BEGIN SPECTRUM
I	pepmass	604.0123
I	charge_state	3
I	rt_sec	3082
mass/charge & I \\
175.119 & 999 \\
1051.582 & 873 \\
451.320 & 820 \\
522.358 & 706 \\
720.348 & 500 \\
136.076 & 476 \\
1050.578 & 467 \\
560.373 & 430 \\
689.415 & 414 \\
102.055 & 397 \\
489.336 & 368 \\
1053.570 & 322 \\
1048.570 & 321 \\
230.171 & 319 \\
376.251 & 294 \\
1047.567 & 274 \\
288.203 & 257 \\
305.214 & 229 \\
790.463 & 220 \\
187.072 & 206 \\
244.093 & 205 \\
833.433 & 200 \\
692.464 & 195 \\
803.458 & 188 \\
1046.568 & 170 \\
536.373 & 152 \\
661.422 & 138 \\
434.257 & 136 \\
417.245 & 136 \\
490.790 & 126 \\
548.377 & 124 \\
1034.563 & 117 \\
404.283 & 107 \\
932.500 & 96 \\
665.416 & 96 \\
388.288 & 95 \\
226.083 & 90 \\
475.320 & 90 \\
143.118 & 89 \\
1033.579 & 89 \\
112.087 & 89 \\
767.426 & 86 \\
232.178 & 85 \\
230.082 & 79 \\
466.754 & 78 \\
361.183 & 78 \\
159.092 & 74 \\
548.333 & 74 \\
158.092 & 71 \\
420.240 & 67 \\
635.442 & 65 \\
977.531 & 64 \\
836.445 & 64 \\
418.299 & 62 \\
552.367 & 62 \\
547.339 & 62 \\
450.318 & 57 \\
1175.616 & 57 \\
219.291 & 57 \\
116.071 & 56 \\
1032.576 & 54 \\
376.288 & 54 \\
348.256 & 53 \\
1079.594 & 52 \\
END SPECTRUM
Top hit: (tmtpro)-ALAENEGEGIAK(tmtpro)
Confidence: 0.65
Other contenders: (tmtpro)-ALAENEGEGLAK(tmtpro) (0.35)
Peak assignments for the first candidate: 451.320 [y1], 522.358 [y2], 560.373 [b3], 689.415 [b4], 102.055 [immonium E], 489.336 [b2], 376.251 [b1], 305.214 [cleaved tag], 244.093 [internal-GEG], 692.464 [y4], 803.458 [b5], 661.422 [a4], 932.500 [b6], 226.083 [internal-GEG-H2O], 635.442 [y3], 348.256 [a1]

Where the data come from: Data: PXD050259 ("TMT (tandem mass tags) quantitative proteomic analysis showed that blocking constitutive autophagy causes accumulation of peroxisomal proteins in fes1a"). The sample material stems from Arabidopsis thaliana. The sample: material: seedlings; medium: MS solid medium. The proteins had been digested by trypsin. Precursors were fragmented using HCD; instrument: Q Exactive HF.